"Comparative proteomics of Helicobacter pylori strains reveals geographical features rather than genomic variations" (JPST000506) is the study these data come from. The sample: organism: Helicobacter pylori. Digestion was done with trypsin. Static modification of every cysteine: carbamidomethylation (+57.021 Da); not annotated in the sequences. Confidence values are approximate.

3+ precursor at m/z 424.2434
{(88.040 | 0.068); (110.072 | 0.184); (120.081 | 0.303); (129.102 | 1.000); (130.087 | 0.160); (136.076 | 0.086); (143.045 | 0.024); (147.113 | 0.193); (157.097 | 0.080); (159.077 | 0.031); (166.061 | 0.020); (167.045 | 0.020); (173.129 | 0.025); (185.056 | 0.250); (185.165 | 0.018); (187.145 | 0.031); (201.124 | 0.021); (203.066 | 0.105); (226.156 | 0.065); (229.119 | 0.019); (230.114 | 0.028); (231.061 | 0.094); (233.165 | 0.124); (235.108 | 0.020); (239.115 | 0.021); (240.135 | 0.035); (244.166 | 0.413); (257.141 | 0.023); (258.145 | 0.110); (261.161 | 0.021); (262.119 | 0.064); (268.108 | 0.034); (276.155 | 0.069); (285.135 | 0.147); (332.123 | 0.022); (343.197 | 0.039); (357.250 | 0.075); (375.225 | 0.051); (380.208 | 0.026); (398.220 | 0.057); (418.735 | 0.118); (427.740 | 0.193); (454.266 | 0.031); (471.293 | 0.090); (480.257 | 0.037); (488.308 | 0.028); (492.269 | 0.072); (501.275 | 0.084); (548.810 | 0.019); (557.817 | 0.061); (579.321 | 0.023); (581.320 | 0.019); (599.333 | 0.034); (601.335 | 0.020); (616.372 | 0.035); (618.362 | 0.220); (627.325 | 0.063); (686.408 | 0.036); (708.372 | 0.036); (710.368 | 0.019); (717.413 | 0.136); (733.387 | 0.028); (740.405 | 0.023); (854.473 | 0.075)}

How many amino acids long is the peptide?
Its length is 11 residues.

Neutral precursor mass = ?
By the relation M = (m/z − 1.00728) × 3, M is 1269.708 Da.

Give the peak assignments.
147.113 -> y1+ +K, 276.155 -> y2+ +E, 375.225 -> y3+ +V, 488.308 -> y4+ +I, 616.372 -> y5+ +Q, 717.413 -> y6+ +T, 854.473 -> y7+ +H, 427.740 -> y7++, 501.275 -> y8++ +F, 557.817 -> y9++ +I, 157.097 -> b2+ +GV, 130.087 -> y1-NH3+, 258.145 -> y2-H2O+, 418.735 -> y7-H2O++, 492.269 -> y8-H2O++, 548.810 -> y9-H2O++, 129.102 -> a2+, 201.124 -> VE-CO internal, 229.119 -> VE internal, 230.114 -> TQ internal, 233.165 -> IF-CO internal, 239.115 -> HT internal, 257.141 -> FH-CO internal, 261.161 -> IF internal, 285.135 -> FH internal, 343.197 -> TQI internal, 398.220 -> IFH internal, 480.257 -> HTQI internal, 110.072 -> imm H, 120.081 -> imm F

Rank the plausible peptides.
GVIFHTQIVEK
Conf.: 99%
Probably mixed in: DDFNLPK, charge 2, m/z 424.71; its peaks: 231.061 -> b2+, 244.166 -> y2+, 357.250 -> y3+, 471.293 -> y4+, 618.362 -> y5+, 733.387 -> y6+